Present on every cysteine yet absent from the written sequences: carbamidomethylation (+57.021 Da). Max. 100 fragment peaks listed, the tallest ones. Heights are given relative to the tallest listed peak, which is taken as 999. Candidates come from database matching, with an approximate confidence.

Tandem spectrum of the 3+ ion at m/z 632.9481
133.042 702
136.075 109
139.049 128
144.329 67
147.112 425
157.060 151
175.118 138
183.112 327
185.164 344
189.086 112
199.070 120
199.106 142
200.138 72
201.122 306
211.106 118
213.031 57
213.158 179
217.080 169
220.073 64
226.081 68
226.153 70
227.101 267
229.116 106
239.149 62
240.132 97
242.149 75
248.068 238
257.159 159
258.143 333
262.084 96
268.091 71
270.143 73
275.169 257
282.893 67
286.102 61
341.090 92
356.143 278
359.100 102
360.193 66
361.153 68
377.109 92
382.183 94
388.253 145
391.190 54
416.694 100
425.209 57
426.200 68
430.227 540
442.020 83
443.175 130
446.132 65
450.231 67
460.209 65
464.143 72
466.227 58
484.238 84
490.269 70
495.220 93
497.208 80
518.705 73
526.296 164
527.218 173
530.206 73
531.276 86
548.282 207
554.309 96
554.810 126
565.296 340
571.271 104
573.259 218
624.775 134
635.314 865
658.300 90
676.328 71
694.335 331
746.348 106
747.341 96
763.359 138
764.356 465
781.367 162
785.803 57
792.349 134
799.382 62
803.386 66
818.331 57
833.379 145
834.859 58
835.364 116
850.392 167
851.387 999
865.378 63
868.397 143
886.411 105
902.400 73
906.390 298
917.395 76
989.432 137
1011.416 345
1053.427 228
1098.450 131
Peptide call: EVKPEESSCSESCLQK
Match probability: 0.99
Mods: only the fixed ones
Formula: C75H125N21O32S2
Backbone bonds with an ion: 10 of 15
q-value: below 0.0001
Protein: Mitochondrial import inner membrane translocase subunit (Tim9, A0A0B4KJK3)
Measured neutral mass: 1895.822 Da
Order not shown by the fragments: E1-V2, K3-S7
Assigned peaks:
133.042,C(cam) immonium
147.112,y1
189.086,internal ES-CO
199.070,internal ES-H2O
199.106,internal PE-CO
201.122,a2
211.106,b2-H2O
217.080,internal ES
220.073,internal SC-CO
226.153,internal KP
227.101,internal PE
229.116,b2
242.149,internal LQ
248.068,internal SC
257.159,y2-H2O
258.143,y2-NH3
275.169,y2
356.143,internal PEE
359.100,internal CSE-H2O
361.153,internal SCL
377.109,internal CSE
388.253,y3
391.190,b7-H2O(2+)
426.200,y7(2+)
443.175,internal PEES
464.143,internal ESSC
484.238,internal KPEE
497.208,y8-H2O(2+)
530.206,internal PEESS
548.282,y4
565.296,b5-H2O
635.314,y5
694.335,b6-H2O
746.348,y6-H2O
764.356,y6
781.367,b7-H2O
799.382,b7
833.379,y7-H2O
834.859,y14(2+)
851.387,y7
868.397,b8-H2O
886.411,b8
1011.416,y8
1098.450,y9

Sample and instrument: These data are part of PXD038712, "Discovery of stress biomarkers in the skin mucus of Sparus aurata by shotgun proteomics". The sample was prepared from Sparus aurata. Conditions of this sample: material: skin mucus; treatment: hypoxia. The digest was prepared with trypsin. Instrument: Q Exactive.